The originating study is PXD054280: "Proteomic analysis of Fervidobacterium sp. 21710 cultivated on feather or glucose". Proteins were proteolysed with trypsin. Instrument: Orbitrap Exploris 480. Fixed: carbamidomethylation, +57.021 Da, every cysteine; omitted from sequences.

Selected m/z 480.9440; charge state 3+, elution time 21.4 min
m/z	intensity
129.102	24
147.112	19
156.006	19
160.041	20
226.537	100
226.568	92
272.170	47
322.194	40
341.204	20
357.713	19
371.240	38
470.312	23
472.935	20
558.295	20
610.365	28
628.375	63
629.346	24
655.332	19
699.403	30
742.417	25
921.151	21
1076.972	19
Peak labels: [(129.10, "b2++"), (272.17, "y2"), (341.20, "y7-H2O++"), (371.24, "y3"), (470.31, "y4"), (558.30, "b5"), (610.37, "y6-H2O"), (628.38, "y6"), (699.40, "y7"), (742.42, "b7")]
Shortlist:
1. KKDGEIAAGTVVPR - 99%
PTMs: none
Formula: C62H109N19O20
Theoretical neutral mass: 1439.8096 Da
Explained intensity: 43%
Observed mass: 1439.810 Da